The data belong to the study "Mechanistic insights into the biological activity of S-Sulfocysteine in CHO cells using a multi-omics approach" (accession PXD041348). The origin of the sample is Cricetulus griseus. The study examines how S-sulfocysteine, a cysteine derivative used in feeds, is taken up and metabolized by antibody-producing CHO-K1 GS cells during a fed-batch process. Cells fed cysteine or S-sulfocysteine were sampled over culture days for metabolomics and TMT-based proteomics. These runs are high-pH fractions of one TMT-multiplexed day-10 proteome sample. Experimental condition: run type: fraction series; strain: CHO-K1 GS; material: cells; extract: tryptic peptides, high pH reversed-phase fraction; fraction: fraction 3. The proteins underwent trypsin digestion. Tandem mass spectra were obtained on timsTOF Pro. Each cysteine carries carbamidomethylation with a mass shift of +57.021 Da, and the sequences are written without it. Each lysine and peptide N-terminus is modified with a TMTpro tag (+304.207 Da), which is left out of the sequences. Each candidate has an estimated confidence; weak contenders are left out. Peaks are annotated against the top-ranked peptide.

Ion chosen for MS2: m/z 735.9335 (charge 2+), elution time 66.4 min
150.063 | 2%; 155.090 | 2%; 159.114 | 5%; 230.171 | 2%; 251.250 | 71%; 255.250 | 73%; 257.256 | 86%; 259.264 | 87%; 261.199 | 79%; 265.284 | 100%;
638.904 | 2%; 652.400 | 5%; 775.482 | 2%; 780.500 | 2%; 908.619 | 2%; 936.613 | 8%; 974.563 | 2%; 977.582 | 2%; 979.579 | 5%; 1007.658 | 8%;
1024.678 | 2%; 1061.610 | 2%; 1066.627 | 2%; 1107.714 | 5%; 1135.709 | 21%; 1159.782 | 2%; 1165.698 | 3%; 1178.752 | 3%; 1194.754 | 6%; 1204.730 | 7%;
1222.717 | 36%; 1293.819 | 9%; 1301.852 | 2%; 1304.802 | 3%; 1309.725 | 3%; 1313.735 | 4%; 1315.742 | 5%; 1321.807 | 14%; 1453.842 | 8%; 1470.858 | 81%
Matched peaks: b3 at 936.613 | b4 at 1007.658 | b5 at 1135.709 | b7 at 1321.807 | b6-H2O at 1204.730 | b7-H2O++ at 652.400 | a3 at 908.619 | a5 at 1107.714 | a7 at 1293.819 | p at 1470.858
Matches:
1. KAQAQSVM - highly likely
Elemental formula: C51[13C]14H113N13[15N]4O18S
Theoretical neutral mass: 1469.8521 Da
Error: +0.2 ppm
Intensity explained: 21%
Cleavages seen: 4 of 7
Precursor neutral mass: 1469.852 Da
Residues whose order the peaks leave open: K1-Q3, S6-V7